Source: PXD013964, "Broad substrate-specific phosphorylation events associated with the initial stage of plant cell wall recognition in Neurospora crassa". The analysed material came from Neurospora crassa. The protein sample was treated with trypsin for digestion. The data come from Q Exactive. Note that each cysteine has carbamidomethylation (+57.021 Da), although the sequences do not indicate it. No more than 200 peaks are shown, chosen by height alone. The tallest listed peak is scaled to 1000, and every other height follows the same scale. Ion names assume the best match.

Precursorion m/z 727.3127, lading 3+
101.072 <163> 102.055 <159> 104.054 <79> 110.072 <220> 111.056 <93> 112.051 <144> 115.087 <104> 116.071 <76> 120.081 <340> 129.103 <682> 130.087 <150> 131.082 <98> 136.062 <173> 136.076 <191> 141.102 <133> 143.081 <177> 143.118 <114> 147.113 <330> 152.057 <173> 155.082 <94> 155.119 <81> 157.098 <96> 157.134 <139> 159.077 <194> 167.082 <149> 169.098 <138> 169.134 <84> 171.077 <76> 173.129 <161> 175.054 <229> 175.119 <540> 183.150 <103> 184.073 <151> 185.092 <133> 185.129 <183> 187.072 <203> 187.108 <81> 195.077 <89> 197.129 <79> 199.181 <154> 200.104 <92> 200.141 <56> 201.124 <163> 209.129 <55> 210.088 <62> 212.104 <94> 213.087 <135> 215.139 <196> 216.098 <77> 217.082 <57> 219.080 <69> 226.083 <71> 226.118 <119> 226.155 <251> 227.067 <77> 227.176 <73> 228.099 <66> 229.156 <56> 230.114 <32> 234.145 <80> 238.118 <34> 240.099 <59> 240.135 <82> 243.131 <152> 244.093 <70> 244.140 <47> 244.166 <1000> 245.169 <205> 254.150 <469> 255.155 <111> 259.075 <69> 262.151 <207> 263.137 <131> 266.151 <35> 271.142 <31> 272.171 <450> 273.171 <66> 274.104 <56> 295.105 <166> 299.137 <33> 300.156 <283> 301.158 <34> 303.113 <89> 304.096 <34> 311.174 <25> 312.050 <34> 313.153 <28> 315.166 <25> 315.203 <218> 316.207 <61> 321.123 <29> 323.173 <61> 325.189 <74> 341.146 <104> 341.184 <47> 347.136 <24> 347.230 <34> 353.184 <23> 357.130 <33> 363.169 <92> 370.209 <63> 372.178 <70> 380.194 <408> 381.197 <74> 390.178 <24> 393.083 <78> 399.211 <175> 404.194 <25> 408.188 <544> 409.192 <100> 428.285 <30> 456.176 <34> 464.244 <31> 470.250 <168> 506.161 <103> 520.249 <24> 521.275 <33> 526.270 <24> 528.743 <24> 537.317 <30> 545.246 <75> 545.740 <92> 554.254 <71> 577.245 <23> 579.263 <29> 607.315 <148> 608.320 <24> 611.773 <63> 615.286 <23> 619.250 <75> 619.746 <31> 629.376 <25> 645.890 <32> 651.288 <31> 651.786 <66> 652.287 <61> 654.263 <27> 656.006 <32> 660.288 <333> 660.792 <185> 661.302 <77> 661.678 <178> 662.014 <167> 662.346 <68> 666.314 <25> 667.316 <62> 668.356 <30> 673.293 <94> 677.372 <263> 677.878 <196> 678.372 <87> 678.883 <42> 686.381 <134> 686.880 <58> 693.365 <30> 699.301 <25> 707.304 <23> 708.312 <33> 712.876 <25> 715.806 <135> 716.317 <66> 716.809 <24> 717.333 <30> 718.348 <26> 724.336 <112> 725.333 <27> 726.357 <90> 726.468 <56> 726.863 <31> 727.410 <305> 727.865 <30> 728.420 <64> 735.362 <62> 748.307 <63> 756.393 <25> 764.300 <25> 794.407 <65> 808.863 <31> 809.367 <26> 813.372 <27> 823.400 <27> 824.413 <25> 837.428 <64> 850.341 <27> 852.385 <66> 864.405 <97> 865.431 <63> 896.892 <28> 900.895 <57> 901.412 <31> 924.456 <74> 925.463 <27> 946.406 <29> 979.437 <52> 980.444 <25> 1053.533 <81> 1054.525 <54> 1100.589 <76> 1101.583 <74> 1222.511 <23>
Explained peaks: 175.119 y1 +R, 262.151 y2 +S, 399.211 y3 +H, 470.250 y4 +A, 607.315 y5 +H, 735.362 y6 +Q, 864.405 y7 +E, 979.437 y8 +D, 554.254 y9^2 +Q, 1222.511 y10 +D, 611.773 y10^2, 660.288 y11^2 +P, 226.083 b2 +[Gln->pyro-Glu]-QN, 393.083 b3 +S[Phospho], 506.161 b4 +L, 619.250 b5 +L, 244.140 y2-H2O, 381.197 y3-H2O, 718.348 y6-NH3, 545.246 y9-H2O^2, 545.740 y9-NH3^2, 651.288 y11-H2O^2, 651.786 y11-NH3^2, 715.806 y12-H2O^2, 295.105 b3-H3PO4, 408.188 b4-H3PO4, 521.275 b5-H3PO4, 341.146 internal-PDQ, 456.176 internal-PDQD, 101.072 Imm-Q, 102.055 Imm-E, 110.072 Imm-H, 409.192 b4-H3PO4 13C, 608.320 y5 13C, 652.287 y11-NH3^2 13C, 660.792 y11^2 13C, 980.444 y8 13C
Likeliest peptide: [Gln->pyro-Glu]-QNS[Phospho]LLLEPDQDEQHAHSR (strong)
PTMs: cyclisation to pyroglutamate on the N-terminus and phosphorylation on S3
Theoretical neutral mass: 2178.9331 Da
Bonds covered: 15 of 17
Source protein: DNA polymerase epsilon subunit B (NCU10155, Q7S126)
Protein positions: 180-197